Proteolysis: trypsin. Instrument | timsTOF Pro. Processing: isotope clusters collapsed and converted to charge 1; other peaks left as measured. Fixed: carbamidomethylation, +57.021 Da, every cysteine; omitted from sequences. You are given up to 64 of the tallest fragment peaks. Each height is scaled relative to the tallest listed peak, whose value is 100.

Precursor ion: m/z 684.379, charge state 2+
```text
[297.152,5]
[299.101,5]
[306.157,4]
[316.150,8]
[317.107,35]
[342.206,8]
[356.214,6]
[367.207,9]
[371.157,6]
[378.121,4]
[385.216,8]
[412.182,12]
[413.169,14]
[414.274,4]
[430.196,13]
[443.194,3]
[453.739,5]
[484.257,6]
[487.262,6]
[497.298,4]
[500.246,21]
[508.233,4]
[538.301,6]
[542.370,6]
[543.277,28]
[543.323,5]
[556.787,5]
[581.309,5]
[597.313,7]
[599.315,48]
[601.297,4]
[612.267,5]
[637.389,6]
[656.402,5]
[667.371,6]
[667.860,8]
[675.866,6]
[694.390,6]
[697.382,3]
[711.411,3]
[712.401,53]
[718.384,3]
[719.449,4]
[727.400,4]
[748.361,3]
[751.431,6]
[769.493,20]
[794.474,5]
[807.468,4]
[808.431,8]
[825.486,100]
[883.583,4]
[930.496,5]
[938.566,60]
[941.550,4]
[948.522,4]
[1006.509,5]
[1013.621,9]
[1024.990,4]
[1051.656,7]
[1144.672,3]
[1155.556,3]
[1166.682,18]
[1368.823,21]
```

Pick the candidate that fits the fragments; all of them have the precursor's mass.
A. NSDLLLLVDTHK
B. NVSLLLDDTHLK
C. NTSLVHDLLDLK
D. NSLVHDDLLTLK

It is A, NSDLLLLVDTHK. How many b and y ions does each candidate match? 11 for A, 0 for B, 0 for C and 1 for D.

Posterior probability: 99%
Peaks accounted for:
385.216  y3
500.246  y4
599.315  y5
712.401  y6
825.486  y7
938.566  y8
1051.656  y9
1166.682  y10
317.107  b3
430.196  b4
543.277  b5
367.207  y3-H2O
581.309  y5-H2O
694.390  y6-H2O
807.468  y7-H2O
299.101  b3-H2O
412.182  b4-H2O
413.169  b4-NH3
751.431  b7-H2O
675.866  precursor-NH3++
316.150  SDL internal